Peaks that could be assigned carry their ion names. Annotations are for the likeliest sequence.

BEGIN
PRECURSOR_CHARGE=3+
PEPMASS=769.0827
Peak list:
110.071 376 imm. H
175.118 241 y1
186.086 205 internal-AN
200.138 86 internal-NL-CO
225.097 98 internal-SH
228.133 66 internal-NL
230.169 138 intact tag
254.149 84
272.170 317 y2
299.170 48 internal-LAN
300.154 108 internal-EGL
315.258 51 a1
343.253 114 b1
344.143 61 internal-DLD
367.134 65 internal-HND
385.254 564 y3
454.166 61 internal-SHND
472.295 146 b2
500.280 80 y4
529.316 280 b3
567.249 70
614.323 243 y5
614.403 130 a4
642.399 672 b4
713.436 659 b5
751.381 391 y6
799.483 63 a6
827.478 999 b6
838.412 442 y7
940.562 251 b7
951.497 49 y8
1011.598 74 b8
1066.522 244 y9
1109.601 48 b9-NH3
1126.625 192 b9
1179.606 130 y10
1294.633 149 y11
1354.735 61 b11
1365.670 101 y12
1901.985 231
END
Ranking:
- (tmt)-LEGLANLADLDLSHNDLPR (0.99)
Theoretical neutral mass: 2304.2277 Da | Backbone bonds with an ion: 18 of 18 | Protein: Gelsolin-like domain-containing protein (NEMVEDRAFT_v1g192951, A7SS67) | Residues: 188-206 | Measured neutral mass: 2304.226 Da | Residues whose order the peaks leave open: none

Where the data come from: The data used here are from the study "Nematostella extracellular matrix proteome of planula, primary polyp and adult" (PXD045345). The sample was taken from Nematostella vectensis. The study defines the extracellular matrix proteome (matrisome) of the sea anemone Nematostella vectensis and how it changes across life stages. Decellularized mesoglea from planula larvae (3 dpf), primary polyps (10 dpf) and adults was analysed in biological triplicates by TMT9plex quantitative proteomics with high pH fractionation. Conditions of this sample: material: decellularized mesoglea (extracellular matrix). Digestion was done with trypsin. Acquired on Q Exactive.